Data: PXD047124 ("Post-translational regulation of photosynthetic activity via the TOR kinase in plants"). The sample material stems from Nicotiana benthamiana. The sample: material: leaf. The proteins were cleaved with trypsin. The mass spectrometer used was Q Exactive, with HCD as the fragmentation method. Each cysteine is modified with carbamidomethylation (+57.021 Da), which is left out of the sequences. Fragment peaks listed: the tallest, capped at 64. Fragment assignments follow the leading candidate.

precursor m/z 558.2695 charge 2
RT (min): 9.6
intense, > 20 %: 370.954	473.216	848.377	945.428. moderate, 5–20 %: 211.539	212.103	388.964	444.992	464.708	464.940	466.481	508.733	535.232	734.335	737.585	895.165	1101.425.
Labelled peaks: 535.232 (y5), 734.335 (y7), 848.377 (y8), 945.428 (y9), 473.216 (y9++), 508.733 (y10++), 464.708 (y9-NH3++), 212.103 (internal-PN)
Best hit: VAPNQADGSEK
Estimated confidence: near certain, 99%
Mods: none
Elemental formula: C45H74N14O19
Calculated mass: 1114.5255 Da
Explained intensity: 65%
Bonds covered: 5 of 10
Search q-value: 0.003
Observed mass: 1114.524 Da